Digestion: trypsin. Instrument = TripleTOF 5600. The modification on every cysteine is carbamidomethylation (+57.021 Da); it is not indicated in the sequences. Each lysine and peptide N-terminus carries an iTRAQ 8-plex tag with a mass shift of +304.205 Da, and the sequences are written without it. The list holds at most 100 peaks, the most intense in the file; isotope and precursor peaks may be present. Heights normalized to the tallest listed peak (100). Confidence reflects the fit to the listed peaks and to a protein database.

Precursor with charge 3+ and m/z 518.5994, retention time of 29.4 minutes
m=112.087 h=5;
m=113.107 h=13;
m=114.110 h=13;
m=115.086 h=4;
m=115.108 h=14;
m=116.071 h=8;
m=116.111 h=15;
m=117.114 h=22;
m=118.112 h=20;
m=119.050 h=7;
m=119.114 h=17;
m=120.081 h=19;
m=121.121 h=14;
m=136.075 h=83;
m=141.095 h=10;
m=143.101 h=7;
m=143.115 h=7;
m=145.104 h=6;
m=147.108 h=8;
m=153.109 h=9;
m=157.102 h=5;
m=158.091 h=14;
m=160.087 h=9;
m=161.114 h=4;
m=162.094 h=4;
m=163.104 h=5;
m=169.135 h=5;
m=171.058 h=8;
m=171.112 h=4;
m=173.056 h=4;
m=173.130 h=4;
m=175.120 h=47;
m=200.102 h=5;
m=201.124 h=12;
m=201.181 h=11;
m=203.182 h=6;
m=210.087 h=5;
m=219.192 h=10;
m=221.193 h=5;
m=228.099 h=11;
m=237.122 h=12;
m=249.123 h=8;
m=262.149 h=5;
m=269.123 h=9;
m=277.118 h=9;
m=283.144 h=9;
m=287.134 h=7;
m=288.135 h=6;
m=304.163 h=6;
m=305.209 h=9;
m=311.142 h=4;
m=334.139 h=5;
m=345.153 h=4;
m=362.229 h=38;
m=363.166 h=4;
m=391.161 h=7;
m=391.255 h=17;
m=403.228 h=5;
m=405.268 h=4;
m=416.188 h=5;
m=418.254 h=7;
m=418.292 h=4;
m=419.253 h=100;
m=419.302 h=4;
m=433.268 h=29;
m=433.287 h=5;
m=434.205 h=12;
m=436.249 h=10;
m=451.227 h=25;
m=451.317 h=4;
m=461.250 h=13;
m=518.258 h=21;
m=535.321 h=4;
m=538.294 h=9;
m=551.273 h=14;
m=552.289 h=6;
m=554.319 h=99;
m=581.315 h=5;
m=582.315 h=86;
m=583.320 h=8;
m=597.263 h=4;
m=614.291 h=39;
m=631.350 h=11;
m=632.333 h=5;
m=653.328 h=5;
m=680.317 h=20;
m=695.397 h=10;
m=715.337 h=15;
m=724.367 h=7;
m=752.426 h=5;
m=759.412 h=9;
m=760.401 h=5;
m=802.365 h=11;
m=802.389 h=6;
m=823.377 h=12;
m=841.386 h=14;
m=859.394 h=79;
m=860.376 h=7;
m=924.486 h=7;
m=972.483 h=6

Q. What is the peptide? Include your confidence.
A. GGYIGSTYFER - 99%

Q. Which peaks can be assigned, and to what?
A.
419.253,b2
554.319,a3
582.315,b3
136.075,immonium Y
859.394,y7
175.120,y1
614.291,y4
362.229,b1
451.227,y3
117.114,reporter
118.112,reporter
119.114,reporter
391.255,a2
715.337,y5
116.111,reporter
115.108,reporter
158.091,y1-NH3
841.386,y7-H2O
121.121,reporter
114.110,reporter
113.107,reporter
434.205,y3-NH3
802.365,y6
695.397,b4
277.118,internal FE
305.209,cleaved tag
583.320,b3 M+1
249.123,internal FE-CO
287.134,y2-NH3
143.115,internal IG-CO
304.163,y2
972.483,y8
112.087,immonium R-NH3
752.426,b5
171.112,internal IG
597.263,y4-NH3

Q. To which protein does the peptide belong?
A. NEDD8-conjugating enzyme Ubc12 (Ube2m, P61082), residues 170 to 180.

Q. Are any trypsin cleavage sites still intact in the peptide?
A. No, none.

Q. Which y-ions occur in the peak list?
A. y1, y2, y3, y4, y5, y6, y7 and y8.